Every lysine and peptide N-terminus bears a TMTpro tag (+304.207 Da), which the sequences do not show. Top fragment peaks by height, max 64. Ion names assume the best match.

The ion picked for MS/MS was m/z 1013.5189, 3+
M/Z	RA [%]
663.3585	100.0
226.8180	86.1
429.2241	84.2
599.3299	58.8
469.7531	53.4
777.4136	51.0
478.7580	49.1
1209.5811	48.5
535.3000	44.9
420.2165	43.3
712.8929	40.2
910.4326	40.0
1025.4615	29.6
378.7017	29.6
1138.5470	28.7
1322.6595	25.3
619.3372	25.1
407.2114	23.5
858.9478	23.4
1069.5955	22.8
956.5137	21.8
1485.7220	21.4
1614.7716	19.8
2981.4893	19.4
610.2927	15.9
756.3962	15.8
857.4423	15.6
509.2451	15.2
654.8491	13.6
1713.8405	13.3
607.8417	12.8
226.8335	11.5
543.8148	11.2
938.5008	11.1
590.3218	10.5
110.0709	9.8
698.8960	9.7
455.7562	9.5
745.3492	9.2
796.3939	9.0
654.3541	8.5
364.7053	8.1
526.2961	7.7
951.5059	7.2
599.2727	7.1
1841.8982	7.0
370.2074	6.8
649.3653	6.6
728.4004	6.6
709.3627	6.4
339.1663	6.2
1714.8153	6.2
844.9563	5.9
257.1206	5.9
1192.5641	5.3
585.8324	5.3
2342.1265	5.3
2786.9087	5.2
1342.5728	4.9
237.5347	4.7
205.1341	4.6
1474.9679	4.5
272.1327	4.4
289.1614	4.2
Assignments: 110.0709 = imm. H, 272.1327 = y2-NH3+, 289.1614 = y2+, 370.2074 = int(LQQ), 378.7017 = b4++, 420.2165 = b5-H2O++, 429.2241 = b5++, 469.7531 = b6-H2O++, 478.7580 = b6++, 509.2451 = y4+, 526.2961 = b7-H2O++, 535.3000 = b7++, 590.3218 = b8-H2O++, 599.3299 = b8++, 610.2927 = y5+, 619.3372 = b3+, 654.3541 = b9-H2O++, 654.8491 = b9-NH3++, 663.3585 = b9++, 709.3627 = y6+, 712.8929 = b10++, 728.4004 = a4+, 756.3962 = b4+, 777.4136 = b11++, 796.3939 = y7+, 857.4423 = b5+, 858.9478 = b12++, 910.4326 = y8+, 938.5008 = b6-H2O+, 956.5137 = b6+, 1025.4615 = y9+, 1069.5955 = b7+, 1138.5470 = y10+, 1192.5641 = y11-NH3+, 1209.5811 = y11+, 1322.6595 = y12+, 1485.7220 = y13+, 1614.7716 = y14+, 1713.8405 = y15+, 1841.8982 = y16+
First choice: DAQHTVLQQVEYLALDNSVTGYNR
Certainty: firm, 99%
Lower-ranked matches: -
Elemental formula: C126[13C]7H209N35[15N]2O44; Theoretical neutral mass: 3037.5430 Da; Intensity explained: 79%; Bond coverage: 19 of 23; Residues the ladder does not order: D1-Q3, G21-Y22, N23-R24

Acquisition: Digested with trypsin. Instrument used: Orbitrap Fusion Lumos.